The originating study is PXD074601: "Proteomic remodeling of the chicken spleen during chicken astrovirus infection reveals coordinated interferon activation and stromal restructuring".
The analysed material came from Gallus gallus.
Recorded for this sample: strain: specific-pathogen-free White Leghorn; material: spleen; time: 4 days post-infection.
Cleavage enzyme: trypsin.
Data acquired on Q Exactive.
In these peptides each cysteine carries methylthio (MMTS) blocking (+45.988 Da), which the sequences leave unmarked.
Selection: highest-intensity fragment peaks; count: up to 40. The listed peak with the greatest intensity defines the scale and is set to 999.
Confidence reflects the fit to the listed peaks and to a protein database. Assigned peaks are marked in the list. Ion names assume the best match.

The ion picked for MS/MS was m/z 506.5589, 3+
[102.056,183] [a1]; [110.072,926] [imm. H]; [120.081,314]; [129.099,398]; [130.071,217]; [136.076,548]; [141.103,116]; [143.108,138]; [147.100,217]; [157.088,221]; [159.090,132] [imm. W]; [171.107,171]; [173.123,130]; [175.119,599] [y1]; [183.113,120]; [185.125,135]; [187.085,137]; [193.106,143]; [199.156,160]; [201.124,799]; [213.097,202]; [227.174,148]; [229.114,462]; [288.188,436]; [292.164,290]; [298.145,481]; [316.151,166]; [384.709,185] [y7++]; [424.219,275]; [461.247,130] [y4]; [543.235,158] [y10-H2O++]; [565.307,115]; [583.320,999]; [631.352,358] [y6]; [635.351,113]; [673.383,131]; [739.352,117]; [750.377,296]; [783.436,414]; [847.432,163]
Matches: {"EWVECGHGLGQTR": "90%"}
Theoretical neutral mass: 1516.6551 Da; Matched intensity: 23%; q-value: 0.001; Protein's organism: Gallus gallus; Observed mass: 1516.655 Da; Order not shown by the fragments: E1-G6, G8-L9, G10-T12